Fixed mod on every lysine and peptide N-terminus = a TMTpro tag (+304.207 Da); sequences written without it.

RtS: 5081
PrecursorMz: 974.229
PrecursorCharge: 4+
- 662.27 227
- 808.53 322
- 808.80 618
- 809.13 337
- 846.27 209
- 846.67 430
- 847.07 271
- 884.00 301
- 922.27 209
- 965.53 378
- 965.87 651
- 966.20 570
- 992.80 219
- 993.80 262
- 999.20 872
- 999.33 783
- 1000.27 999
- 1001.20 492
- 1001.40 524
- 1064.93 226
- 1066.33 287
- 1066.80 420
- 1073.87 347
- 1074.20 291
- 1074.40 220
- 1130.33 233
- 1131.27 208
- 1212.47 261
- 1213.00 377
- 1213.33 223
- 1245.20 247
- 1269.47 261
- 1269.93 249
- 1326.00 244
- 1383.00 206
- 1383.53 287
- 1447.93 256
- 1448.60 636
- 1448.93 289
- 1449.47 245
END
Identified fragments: no ion series assigned
Assignment: no confident match
Neutral mass: 3892.887 Da

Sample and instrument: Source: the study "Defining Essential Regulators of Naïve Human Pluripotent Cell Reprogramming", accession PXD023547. Species: Homo sapiens. Sample details: material: pluripotent stem cell chromatin; extract: anti-PCGF3+5 chromatin immunoprecipitation (RIME). Protease used: trypsin. Data were collected with CID fragmentation on Orbitrap Fusion Lumos. Expect fragment mass errors of up to 0.5 m/z.